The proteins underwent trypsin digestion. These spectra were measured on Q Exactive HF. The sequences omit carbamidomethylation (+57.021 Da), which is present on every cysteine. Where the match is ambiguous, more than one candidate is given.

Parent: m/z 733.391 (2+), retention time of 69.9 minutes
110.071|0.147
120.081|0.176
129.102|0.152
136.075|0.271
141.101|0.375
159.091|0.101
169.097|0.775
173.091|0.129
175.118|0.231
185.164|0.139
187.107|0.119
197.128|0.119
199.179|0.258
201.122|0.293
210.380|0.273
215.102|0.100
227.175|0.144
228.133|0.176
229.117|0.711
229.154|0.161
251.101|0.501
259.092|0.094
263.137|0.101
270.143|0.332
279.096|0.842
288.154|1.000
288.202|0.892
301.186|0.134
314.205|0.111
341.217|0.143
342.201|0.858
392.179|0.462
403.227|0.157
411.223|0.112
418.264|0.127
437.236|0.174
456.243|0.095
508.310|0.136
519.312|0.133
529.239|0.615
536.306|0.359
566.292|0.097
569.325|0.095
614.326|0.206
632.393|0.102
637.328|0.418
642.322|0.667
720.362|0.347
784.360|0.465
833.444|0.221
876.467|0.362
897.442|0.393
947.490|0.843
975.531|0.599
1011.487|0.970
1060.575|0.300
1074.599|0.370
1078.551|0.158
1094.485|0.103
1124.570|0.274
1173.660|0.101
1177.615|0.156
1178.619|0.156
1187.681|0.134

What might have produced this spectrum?
DYLVVEDITGTLK (99%)

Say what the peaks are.
418.264 y4, 519.312 y5, 632.393 y6, 876.467 y8, 975.531 y9, 1074.599 y10, 1187.681 y11, 279.096 b2, 392.179 b3, 129.102 y1-H2O, 251.101 a2, 136.075 Imm-Y